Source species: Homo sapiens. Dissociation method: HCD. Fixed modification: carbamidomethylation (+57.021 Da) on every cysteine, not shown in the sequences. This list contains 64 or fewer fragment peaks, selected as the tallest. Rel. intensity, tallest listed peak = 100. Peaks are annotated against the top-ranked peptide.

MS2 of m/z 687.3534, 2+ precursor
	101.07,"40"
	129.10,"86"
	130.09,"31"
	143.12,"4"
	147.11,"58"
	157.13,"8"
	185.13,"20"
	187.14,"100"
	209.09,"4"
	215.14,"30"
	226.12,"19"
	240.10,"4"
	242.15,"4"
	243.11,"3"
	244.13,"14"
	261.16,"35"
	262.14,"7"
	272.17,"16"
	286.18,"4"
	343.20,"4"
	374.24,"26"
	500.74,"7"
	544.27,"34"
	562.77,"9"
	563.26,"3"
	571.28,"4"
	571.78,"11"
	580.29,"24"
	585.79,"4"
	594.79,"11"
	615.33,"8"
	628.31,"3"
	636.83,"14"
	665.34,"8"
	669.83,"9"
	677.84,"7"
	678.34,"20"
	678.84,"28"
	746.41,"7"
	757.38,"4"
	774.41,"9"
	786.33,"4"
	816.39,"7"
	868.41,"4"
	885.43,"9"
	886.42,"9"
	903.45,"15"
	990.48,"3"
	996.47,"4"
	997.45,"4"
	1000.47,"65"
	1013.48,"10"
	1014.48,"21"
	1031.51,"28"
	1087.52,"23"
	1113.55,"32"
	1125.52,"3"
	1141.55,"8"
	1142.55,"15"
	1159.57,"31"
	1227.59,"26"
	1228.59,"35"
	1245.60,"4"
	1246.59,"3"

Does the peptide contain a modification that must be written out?
No, none.

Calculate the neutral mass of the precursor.
1372.692 Da, which is the difference m/z − 1.00728 multiplied by 2.

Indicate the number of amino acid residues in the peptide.
Peptide length = 11 residues.

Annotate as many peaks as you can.
y1+ +K 147.11; y2+ +N 261.16; y3+ +L 374.24; y6+ +RED 774.41; y7+ +E 903.45; y8+ +Q 1031.51; y9+ +Q 1159.57; y9++ 580.29; y10++ +L 636.83; b2+ +TL 215.14; b3+ +Q 343.20; b7+ 885.43; b8+ +D 1000.47; b8++ 500.74; b9+ +L 1113.55; b10+ +N 1227.59; y1-H2O+ 129.10; y1-NH3+ 130.09; y2-NH3+ 244.13; y6-NH3+ 757.38; y7-NH3+ 886.42; y8-NH3+ 1014.48; y9-H2O+ 1141.55; y9-NH3+ 1142.55; y9-H2O++ 571.28; y9-NH3++ 571.78; y10-NH3++ 628.31; b7-NH3+ 868.41; a2+ 187.14; p-H2O++ 678.34; p-NH3++ 678.84; internal-LQ 242.15; immonium Q 101.07; b10+ isotope 1228.59

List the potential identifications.
TLQQEREDLNK
Match confidence: confident

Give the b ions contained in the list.
b2, b3, b7, b8, b9 and b10.